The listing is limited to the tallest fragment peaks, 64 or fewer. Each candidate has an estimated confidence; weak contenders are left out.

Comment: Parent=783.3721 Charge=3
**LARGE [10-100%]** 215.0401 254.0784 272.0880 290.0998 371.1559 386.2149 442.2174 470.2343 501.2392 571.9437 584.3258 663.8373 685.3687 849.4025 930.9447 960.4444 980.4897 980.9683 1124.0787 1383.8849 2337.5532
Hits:
  DSSVVYAK(+72.02)SLEHSGSLDDPNR (confidence 35%)
Precursor neutral mass: 2347.094 Da
Marked peaks: 386.2149 y3, 272.0880 b3-H2O, 930.9447 y16 2+, 371.1559 b4-H2O, 290.0998 b3, 980.4897 y17 2+, 501.2392 y4, 960.4444 y9, 849.4025 y15 2+, 470.2343 b5-H2O

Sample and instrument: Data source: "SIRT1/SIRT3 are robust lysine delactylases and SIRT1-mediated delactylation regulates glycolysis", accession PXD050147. Biological source: Homo sapiens. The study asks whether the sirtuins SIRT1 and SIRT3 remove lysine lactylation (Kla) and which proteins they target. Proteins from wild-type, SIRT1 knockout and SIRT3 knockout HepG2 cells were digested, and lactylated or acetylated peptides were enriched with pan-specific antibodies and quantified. Experimental condition: strain: HepG2; material: cells; health: hepatoblastoma; genotype: wild type; extract: lysine lactylation peptide enrichment (pan anti-Kla). Enzymatic digestion was performed using trypsin. Tandem mass spectra were obtained on Q Exactive HF by means of HCD fragmentation.